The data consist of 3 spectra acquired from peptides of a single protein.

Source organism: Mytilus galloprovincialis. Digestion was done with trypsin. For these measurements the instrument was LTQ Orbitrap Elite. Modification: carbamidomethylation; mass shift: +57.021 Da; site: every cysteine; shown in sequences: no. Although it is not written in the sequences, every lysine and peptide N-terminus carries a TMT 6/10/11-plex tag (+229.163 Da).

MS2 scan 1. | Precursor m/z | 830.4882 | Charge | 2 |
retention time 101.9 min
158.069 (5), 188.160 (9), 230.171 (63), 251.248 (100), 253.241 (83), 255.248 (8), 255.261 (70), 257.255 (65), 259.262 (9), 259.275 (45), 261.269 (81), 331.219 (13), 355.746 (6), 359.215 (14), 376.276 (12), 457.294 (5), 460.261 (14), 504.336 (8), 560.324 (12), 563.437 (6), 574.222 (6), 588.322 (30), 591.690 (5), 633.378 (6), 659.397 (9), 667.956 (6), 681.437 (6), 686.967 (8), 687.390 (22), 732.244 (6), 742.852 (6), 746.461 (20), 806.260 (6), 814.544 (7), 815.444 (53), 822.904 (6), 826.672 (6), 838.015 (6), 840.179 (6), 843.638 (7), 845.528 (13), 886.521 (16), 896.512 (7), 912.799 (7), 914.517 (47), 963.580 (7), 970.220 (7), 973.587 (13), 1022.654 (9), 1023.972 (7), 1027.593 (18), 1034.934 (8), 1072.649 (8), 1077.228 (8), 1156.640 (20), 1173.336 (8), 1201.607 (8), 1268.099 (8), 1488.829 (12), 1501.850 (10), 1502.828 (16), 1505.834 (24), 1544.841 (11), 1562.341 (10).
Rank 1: ETQVQVLEQK (confidence 99%)
Peak assignments: 230.17 tag ion, 331.22 a1, 359.22 b1, 376.28 y1, 460.26 b2, 504.34 y2, 560.32 a3, 588.32 b3, 633.38 y3, 659.40 a4, 687.39 b4, 746.46 y4, 815.44 b5, 845.53 y5, 886.52 a6, 896.51 b6-H2O, 914.52 b6, 973.59 y6, 1027.59 b7, 1072.65 y7, 1156.64 b8

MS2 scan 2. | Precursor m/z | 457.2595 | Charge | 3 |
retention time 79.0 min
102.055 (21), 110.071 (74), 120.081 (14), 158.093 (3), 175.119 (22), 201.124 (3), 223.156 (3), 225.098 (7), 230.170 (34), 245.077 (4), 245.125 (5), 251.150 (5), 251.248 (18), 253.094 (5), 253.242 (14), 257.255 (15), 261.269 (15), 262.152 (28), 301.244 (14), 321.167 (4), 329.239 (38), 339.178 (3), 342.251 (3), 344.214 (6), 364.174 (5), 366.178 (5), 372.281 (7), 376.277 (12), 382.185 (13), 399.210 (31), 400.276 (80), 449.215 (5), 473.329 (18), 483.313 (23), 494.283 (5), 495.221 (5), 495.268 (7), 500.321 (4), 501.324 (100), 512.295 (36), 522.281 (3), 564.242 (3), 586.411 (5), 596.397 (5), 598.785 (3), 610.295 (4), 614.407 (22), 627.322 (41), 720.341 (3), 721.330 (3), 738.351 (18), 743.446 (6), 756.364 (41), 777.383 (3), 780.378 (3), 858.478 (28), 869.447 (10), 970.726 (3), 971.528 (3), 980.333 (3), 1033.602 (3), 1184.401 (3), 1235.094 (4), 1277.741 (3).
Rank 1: VATIEDLHSR (confidence 99%)
Peak assignments: 102.06 Imm-E, 110.07 Imm-H, 158.09 y1-NH3, 175.12 y1, 223.16 internal LH-CO, 225.10 internal HS, 230.17 tag ion, 245.08 internal ED, 245.13 y2-NH3, 251.15 internal LH, 262.15 y2, 301.24 a1, 329.24 b1, 366.18 internal DLH, 372.28 a2, 382.19 y3-NH3, 399.21 y3, 400.28 b2, 473.33 a3, 483.31 b3-H2O, 494.28 y4-H2O, 495.22 internal EDLH, 495.27 y4-NH3, 501.32 b3, 512.30 y4, 586.41 a4, 596.40 b4-H2O, 610.30 y5-NH3, 614.41 b4, 627.32 y5, 738.35 y6-H2O, 743.45 b5, 756.36 y6, 858.48 b6, 869.45 y7

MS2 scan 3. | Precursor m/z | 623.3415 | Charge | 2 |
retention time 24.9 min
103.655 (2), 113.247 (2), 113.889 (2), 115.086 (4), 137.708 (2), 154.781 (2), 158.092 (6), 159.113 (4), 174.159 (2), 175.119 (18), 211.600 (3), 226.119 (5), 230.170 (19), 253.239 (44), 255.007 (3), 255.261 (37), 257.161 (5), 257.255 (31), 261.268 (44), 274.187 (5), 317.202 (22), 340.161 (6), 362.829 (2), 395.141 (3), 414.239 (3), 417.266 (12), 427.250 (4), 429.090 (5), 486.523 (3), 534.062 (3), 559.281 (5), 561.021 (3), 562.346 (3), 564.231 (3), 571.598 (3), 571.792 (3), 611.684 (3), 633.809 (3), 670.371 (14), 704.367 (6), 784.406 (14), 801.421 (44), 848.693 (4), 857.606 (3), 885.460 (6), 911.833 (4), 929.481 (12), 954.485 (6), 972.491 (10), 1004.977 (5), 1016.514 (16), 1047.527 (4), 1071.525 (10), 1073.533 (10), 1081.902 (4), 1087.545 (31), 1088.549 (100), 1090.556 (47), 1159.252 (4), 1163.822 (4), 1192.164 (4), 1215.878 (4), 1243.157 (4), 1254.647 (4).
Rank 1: SQPQNTSVR (confidence 99%)
Peak assignments: 158.09 y1-NH3, 175.12 y1, 230.17 tag ion, 257.16 y2-NH3, 274.19 y2, 317.20 b1, 340.16 internal PQN, 417.27 a2, 427.25 b2-H2O, 559.28 y5-NH3, 670.37 b4, 704.37 y6, 801.42 y7, 885.46 b6, 929.48 y8, 954.49 b7-H2O, 972.49 b7

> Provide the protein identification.
Golgin subfamily B member 1 (MGAL_10B045670, A0A8B6HSS0).